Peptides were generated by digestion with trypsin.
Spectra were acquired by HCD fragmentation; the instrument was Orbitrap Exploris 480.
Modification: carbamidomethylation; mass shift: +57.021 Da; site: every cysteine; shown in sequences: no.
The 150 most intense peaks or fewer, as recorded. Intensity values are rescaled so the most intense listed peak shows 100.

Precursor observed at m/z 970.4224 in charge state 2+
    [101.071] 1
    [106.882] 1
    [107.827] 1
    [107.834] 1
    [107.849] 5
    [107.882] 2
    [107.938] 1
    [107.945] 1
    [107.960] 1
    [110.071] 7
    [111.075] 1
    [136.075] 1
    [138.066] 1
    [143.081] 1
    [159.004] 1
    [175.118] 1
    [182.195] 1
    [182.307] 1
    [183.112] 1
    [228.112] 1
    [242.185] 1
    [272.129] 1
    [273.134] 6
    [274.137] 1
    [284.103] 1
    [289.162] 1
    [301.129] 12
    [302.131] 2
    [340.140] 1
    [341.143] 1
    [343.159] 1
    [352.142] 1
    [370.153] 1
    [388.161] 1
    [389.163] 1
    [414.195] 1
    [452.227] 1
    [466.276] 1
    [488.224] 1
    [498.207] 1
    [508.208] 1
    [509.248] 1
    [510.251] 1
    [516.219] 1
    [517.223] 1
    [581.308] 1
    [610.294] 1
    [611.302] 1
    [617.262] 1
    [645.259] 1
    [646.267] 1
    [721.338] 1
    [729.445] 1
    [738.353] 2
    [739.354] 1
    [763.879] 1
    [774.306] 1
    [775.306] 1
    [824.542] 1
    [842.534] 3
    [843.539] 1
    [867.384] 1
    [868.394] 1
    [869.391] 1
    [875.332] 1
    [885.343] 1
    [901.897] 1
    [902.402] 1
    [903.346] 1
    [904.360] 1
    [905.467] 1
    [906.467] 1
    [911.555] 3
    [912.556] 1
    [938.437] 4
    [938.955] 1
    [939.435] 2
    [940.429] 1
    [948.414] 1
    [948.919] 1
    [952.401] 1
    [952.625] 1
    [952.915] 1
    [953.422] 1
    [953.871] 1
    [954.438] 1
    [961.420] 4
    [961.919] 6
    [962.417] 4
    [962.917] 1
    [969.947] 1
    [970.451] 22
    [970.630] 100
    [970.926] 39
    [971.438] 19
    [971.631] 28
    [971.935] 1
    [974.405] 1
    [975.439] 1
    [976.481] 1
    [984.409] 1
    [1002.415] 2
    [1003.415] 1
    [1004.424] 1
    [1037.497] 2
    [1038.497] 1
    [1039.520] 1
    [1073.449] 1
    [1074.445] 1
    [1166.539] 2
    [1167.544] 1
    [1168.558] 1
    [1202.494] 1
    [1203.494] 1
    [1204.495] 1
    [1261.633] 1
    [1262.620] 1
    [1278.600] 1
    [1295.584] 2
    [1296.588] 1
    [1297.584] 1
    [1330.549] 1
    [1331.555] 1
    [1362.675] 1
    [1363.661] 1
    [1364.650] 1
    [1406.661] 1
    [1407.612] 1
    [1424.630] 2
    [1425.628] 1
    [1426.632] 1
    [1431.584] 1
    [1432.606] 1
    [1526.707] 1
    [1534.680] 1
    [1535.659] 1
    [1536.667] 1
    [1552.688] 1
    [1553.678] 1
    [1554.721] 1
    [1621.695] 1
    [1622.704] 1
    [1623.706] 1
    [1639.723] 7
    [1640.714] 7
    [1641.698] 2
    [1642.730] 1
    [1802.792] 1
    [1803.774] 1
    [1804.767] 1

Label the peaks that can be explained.
175.12 → y1
289.16 → y2
452.23 → y3
509.25 → y4
610.29 → y5
738.35 → y6
867.38 → y7
938.44 → y8
1037.50 → y9
1166.54 → y10
1295.58 → y11
1424.63 → y12
1552.69 → y13
1639.72 → y14
1802.79 → y15
901.90 → y15++
301.13 → b2
388.16 → b3
516.22 → b4
645.26 → b5
774.31 → b6
903.35 → b7
1002.42 → b8
1073.45 → b9
1202.49 → b10
1330.55 → b11
1431.58 → b12
1407.61 → y12-NH3
1534.68 → y13-H2O
1535.66 → y13-NH3
1621.70 → y14-H2O
1622.70 → y14-NH3
370.15 → b3-H2O
498.21 → b4-H2O
885.34 → b7-H2O
984.41 → b8-H2O
273.13 → a2
488.22 → a4
617.26 → a5
961.42 → p-H2O++
961.92 → p-NH3++
101.07 → immonium Q
110.07 → immonium H
136.08 → immonium Y
111.08 → immonium H isotope
274.14 → a2 isotope
302.13 → b2 isotope
389.16 → b3 isotope
510.25 → y4 isotope
517.22 → b4 isotope
611.30 → y5 isotope
646.27 → b5 isotope
739.35 → y6 isotope
775.31 → b6 isotope
868.39 → y7 isotope
869.39 → y7 2nd isotope
902.40 → y15++ isotope
939.44 → y8 isotope
962.42 → p-NH3++ isotope
962.92 → p-NH3++ 2nd isotope
1003.42 → b8 isotope
1004.42 → b8 2nd isotope
1038.50 → y9 isotope
1074.45 → b9 isotope
1167.54 → y10 isotope
1168.56 → y10 2nd isotope
1203.49 → b10 isotope
1204.50 → b10 2nd isotope
1296.59 → y11 isotope
1297.58 → y11 2nd isotope
1331.56 → b11 isotope
1425.63 → y12 isotope
1426.63 → y12 2nd isotope
1536.67 → y13-NH3 isotope
1553.68 → y13 isotope
1623.71 → y14-NH3 isotope
1640.71 → y14 isotope

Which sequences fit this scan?
HYSQEEEVAEQTGYNR, probability 99%